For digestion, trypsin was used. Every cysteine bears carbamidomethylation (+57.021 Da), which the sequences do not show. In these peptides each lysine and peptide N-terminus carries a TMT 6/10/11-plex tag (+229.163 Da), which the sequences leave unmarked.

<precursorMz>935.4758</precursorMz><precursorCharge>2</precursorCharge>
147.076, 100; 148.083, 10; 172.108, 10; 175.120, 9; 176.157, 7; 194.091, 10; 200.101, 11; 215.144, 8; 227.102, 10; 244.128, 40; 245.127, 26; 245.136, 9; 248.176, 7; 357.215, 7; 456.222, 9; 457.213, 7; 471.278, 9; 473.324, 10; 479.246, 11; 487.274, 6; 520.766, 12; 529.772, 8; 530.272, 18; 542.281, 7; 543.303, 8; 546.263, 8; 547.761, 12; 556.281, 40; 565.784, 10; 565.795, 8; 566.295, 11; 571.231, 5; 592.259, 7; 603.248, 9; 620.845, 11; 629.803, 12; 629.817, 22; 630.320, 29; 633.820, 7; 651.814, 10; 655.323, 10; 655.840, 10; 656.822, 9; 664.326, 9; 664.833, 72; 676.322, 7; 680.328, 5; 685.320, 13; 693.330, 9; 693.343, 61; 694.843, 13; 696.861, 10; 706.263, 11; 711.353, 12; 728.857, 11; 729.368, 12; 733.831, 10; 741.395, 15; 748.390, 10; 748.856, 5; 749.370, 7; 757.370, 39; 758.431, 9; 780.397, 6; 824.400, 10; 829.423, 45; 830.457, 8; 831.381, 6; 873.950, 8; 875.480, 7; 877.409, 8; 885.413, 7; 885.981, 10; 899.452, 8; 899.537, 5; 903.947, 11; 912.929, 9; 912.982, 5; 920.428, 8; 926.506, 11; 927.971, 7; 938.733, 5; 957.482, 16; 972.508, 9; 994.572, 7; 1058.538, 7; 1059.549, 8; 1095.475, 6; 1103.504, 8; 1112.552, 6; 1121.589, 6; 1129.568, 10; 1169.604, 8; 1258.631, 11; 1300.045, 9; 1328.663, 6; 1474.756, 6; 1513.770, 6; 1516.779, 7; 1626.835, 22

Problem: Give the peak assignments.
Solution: 147.08 y(1), 829.42 b(6), 244.13 y(2), 1626.84 b(15), 957.48 b(7), 741.40 y(8), 200.10 int(AGA), 227.10 y(2)-NH3, 1129.57 b(9), 1059.55 b(8) 13C, 357.22 y(3), 1058.54 b(8), 1328.66 b(11), 487.27 b(2), 1513.77 b(14), 1112.55 b(9)-NH3

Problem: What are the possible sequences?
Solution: EQAAAEQTAQAGAGLPQ 0.99

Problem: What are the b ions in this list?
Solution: b2, b6, b7, b8, b9, b11, b14 and b15.